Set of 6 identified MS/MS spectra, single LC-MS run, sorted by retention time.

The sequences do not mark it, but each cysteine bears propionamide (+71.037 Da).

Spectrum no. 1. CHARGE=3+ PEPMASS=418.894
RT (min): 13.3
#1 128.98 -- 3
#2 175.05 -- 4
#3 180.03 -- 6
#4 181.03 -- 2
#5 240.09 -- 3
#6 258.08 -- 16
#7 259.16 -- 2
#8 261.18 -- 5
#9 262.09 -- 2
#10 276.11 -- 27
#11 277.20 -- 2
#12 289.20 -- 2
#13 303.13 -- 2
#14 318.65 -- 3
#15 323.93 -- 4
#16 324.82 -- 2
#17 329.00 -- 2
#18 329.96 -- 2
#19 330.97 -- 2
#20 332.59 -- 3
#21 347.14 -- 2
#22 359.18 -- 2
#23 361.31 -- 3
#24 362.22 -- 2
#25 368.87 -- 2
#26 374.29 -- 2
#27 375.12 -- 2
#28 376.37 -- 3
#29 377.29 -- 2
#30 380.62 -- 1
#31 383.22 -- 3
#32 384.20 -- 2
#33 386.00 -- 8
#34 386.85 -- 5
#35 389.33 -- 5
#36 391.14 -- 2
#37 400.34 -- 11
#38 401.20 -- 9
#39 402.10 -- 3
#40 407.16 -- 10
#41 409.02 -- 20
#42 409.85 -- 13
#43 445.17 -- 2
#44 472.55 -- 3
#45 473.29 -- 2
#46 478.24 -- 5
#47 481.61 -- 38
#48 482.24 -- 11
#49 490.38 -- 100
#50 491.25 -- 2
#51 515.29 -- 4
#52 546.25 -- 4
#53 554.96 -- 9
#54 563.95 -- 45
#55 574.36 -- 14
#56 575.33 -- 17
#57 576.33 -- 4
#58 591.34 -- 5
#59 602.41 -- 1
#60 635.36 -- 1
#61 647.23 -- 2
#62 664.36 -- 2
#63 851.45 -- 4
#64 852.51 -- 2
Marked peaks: 276.11: y2 | 478.24: y4 | 591.34: y5 | 515.29: y9++ | 563.95: y10++ | 664.36: b6 | 389.33: b7++ | 490.38: b9++ | 258.08: y2-H2O | 574.36: y5-NH3 | 481.61: b9-H2O++ | 554.96: b10++ or y10-H2O++
Leading candidate: KPTISHLSDEK, 99%
PTMs: none
Chemical formula: C54H91N15O19
Monoisotopic mass: 1253.6616 Da
Share of listed intensity explained: 56%
Precursor neutral mass: 1253.660 Da

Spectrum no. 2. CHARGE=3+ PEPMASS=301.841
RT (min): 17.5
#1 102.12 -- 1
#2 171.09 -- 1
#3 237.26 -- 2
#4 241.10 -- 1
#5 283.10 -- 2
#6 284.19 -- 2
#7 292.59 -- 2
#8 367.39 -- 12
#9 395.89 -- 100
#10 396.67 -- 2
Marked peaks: 367.39: y6++ | 395.89: y7++
Leading candidate: IGMEVAKR, 90%
PTMs: none
Chemical formula: C38H70N12O11S
Monoisotopic mass: 902.5008 Da
Share of listed intensity explained: 90%
Precursor neutral mass: 902.501 Da

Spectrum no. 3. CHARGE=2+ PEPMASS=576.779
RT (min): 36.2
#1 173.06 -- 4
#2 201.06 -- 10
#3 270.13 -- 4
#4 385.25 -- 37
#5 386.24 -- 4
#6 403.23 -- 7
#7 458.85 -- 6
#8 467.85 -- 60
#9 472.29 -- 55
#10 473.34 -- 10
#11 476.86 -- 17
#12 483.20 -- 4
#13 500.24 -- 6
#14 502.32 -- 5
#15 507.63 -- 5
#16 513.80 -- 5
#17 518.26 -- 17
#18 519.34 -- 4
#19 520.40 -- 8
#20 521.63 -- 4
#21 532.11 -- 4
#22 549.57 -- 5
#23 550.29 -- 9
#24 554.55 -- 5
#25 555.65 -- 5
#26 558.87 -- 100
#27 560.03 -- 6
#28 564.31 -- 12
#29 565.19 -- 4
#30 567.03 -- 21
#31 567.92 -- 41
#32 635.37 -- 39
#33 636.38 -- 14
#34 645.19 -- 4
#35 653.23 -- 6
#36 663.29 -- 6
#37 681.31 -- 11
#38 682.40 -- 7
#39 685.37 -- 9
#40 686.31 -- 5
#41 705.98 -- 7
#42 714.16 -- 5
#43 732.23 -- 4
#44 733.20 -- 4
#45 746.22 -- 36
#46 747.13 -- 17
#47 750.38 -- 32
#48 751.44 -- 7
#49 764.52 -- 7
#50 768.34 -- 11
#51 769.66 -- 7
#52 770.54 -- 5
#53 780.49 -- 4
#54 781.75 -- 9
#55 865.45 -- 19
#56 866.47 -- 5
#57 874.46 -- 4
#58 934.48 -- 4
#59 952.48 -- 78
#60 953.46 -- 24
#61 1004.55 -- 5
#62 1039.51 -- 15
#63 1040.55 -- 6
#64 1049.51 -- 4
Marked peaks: 385.25: y3 | 472.29: y4 | 635.37: y5 | 750.38: y6 | 865.45: y7 | 952.48: y8 | 476.86: y8++ | 1039.51: y9 | 520.40: y9++ | 201.06: b2 | 403.23: b4 | 518.26: b5 | 681.31: b6 | 768.34: b7 | 934.48: y8-H2O | 467.85: y8-H2O++ | 500.24: b5-H2O | 663.29: b6-H2O | 567.92: parent-H2O++ | 386.24: y3 isotope | 473.34: y4 isotope | 519.34: b5 isotope | 636.38: y5 isotope | 751.44: y6 isotope | 866.47: y7 isotope | 953.46: y8 isotope | 1040.55: y9 isotope
Leading candidate: LSSDDYSPLR, 99%
PTMs: none
Chemical formula: C49H77N13O19
Monoisotopic mass: 1151.5459 Da
Share of listed intensity explained: 60%
Precursor neutral mass: 1151.543 Da

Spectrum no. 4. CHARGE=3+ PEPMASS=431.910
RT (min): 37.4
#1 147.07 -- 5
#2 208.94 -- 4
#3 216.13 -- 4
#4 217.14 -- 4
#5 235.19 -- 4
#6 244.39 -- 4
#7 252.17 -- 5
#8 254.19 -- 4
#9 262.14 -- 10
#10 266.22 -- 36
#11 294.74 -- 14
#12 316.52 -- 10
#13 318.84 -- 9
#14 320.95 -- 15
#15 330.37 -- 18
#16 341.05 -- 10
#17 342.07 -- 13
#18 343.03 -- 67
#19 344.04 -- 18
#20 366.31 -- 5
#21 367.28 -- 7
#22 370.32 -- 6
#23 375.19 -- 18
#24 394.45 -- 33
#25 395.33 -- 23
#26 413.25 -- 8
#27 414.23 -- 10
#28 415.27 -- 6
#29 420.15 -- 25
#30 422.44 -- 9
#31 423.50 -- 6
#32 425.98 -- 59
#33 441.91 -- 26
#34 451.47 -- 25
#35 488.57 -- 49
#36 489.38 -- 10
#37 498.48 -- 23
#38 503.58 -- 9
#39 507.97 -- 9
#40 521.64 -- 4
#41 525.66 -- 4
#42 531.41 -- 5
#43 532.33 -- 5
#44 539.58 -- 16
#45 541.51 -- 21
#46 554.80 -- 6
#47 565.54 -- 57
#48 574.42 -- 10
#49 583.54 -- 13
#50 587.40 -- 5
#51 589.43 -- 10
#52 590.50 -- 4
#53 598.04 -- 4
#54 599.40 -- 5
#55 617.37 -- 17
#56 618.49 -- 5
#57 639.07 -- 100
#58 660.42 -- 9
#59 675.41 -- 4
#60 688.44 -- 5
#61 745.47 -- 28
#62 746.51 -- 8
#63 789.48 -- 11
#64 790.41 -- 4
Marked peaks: 147.07: y1 | 262.14: y2 | 375.19: y3 | 488.57: y4 | 617.37: y5 | 688.44: y6 | 745.47: y7 | 441.91: y8++ | 498.48: y9++ | 554.80: y10++ | 583.54: y11++ | 599.40: y5-H2O | 531.41: b5-H2O | 330.37: b7-H2O++ | 451.47: b9-H2O++ | 507.97: b10-H2O++ | 565.54: b11-H2O++ | 574.42: b11++ or y11-H2O++ | 425.98: parent-H2O+++ | 489.38: y4 isotope | 618.49: y5 isotope | 746.51: y7 isotope
Leading candidate: QGIIHGAELLDK, 99%
PTMs: none
Chemical formula: C57H96N16O18
Monoisotopic mass: 1292.7089 Da
Share of listed intensity explained: 42%
Precursor neutral mass: 1292.708 Da

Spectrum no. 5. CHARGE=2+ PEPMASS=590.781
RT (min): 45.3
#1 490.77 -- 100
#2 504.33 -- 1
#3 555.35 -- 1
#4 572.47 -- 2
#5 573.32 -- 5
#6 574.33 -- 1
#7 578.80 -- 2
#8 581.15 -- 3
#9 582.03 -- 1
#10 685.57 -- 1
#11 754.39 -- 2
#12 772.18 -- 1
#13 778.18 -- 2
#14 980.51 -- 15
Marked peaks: 754.39: y6 | 980.51: y8 | 490.77: y8++
Leading candidate: SLPEFEAMEK, 90%
PTMs: none
Chemical formula: C52H81N11O18S
Monoisotopic mass: 1179.5482 Da
Share of listed intensity explained: 85%
Precursor neutral mass: 1179.547 Da

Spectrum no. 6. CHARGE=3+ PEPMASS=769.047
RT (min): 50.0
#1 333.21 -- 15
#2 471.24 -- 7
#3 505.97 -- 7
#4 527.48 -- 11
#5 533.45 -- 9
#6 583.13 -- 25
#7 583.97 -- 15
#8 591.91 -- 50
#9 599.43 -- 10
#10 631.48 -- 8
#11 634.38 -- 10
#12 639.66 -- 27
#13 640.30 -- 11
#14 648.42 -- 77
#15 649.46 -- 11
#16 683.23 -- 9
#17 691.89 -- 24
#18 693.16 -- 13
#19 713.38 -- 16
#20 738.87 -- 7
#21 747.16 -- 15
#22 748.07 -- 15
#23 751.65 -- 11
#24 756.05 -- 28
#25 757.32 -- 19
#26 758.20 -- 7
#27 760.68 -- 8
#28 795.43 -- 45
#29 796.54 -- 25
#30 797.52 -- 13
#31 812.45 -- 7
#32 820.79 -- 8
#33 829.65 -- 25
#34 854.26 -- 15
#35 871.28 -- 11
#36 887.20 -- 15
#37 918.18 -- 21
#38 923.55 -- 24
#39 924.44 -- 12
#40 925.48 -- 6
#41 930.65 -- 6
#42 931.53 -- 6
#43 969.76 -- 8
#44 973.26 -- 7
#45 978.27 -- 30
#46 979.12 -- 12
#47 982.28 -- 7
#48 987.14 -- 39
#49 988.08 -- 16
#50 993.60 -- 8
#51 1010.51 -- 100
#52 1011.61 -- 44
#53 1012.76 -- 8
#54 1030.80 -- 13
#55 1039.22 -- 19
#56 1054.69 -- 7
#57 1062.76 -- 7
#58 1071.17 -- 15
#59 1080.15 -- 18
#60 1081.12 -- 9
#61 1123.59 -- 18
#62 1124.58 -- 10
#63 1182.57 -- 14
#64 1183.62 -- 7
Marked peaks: 333.21: y3 | 533.45: y5 | 795.43: y7 | 923.55: y8 | 1010.51: y9 | 505.97: y9++ | 1123.59: y10 | 854.26: y15++ | 918.18: y16++ | 982.28: y17++ | 1039.22: y18++ | 471.24: b4 | 599.43: b5 | 713.38: b6 | 527.48: b9++ | 1182.57: b10 | 591.91: b10++ | 756.05: b13++ | 829.65: b14++ | 887.20: b15++ | 930.65: b16++ | 987.14: b17++ | 1080.15: b19++ | 978.27: b17-H2O++ | 1071.17: b19-H2O++ | 648.42: y6 or b11++ | 1030.80: b18++ or y18-NH3++ | 796.54: y7 isotope | 1011.61: y9 isotope | 1124.58: y10 isotope | 1183.62: b10 isotope
Leading candidate: DLNQKNPNEEISQFDSISVK, 99%
PTMs: none
Chemical formula: C98H157N27O37
Monoisotopic mass: 2304.1234 Da
Share of listed intensity explained: 66%
Precursor neutral mass: 2304.119 Da

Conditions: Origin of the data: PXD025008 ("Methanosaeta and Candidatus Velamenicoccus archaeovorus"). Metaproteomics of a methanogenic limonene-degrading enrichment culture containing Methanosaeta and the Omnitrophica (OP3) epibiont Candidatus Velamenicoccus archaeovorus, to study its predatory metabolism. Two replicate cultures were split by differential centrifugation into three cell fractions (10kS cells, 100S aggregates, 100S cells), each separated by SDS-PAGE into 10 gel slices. Sample conditions: run type: fraction series; organism: Methanosaeta and Candidatus Velamenicoccus archaeovorus (enrichment culture); material: cells; medium: methanogenic medium with limonene as carbon source; extract: 10 000 S pellet (10kS cells); fraction: gel slice 02. The peptides come from proteins digested with trypsin. Measured on LTQ Orbitrap Velos (CID). Fragment tolerance: 0.5 m/z.